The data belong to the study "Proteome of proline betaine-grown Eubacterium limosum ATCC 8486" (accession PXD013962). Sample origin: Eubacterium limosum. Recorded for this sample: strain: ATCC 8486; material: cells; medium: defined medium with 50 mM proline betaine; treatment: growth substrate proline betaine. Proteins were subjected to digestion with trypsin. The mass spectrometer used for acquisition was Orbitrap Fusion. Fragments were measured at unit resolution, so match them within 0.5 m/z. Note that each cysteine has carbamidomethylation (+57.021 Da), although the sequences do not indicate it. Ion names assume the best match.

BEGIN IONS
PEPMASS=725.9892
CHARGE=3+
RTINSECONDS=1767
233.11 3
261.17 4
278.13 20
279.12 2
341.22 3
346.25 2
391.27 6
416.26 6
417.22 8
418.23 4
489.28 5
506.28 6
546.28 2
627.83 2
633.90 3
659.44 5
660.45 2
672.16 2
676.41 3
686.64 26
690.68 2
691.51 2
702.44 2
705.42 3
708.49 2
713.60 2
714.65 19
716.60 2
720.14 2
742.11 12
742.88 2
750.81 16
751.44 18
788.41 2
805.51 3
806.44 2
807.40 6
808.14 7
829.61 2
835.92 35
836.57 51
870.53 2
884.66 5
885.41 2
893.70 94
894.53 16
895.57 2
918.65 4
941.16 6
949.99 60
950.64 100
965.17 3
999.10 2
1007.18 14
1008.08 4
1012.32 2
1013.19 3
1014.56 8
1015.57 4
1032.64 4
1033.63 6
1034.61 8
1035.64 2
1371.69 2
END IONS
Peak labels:
y3 +PPK	341.22
y8	1014.56
y11 +PME	1371.69
y11++	686.64
y12++ +E	750.81
y13++ +L	807.40
y14++ +G	835.92
y15++ +D	893.70
y16++ +L	949.99
y17++ +N	1007.18
b2 +YN	278.13
b3 +L	391.27
b4 +D	506.28
b6 +GL	676.41
b7 +E	805.51
b9 +PM	1033.63
b15++	918.65
y12-H2O++	742.11
b2-NH3	261.17
b4-NH3	489.28
b5-NH3	546.28
b6-NH3	659.44
b7-NH3	788.41
b6-NH3 isotope	660.45
Leading candidate: YNLDGLEPMEDYEEHPPK, near certain, 99%
Mods: none; Formula: C96H138N22O34S; Mass error: -0.4 ppm; Explained intensity: 53%; Backbone bonds with an ion: 10 of 17; Protein: Ribosome hibernation promoting factor (hpf, A0A0U3FI06); Location: 103-120; Protein's organism: Eubacterium limosum; Neutral mass: 2174.946 Da